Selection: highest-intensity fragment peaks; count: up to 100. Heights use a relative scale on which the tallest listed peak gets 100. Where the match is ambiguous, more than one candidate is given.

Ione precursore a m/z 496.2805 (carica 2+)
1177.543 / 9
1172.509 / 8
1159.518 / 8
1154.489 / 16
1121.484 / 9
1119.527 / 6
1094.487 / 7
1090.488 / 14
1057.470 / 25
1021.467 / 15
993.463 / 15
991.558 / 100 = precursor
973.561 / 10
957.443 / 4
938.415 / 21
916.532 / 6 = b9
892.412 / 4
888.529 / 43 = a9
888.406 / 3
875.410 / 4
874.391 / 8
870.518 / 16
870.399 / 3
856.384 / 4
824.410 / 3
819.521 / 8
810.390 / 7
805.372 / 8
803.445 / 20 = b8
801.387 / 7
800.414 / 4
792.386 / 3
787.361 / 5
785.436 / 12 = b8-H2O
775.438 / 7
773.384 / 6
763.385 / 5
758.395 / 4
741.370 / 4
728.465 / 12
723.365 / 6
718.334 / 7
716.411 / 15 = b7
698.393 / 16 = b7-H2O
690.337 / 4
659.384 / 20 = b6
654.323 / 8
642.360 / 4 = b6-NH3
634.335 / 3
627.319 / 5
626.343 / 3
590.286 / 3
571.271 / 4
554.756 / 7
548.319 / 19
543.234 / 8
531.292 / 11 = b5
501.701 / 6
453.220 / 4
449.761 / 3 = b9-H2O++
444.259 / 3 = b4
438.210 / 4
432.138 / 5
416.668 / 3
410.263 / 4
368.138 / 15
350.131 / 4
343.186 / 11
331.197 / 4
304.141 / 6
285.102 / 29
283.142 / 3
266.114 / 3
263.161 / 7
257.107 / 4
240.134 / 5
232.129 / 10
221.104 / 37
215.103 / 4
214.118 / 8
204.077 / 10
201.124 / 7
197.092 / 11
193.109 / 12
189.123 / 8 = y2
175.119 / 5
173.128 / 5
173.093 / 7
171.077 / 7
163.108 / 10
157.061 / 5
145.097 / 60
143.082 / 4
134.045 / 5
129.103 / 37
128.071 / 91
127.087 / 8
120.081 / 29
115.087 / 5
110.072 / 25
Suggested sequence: RISSSKGSLG 0.90
Mods: none; Share of listed intensity explained: 23%; Bonds covered: 6 of 9; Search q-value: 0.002; Protein match: Keratin, type I cytoskeletal 10 (KRT10, P13645); Residues: 35-44; Taxon: Homo sapiens; Neutral mass: 990.546 Da; Stretches of unproven order: R1-S4

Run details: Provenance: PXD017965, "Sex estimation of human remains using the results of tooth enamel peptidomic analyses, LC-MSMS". The sample was obtained from Homo sapiens. No protease was added before measurement. The experiment used Q Exactive as its mass spectrometer.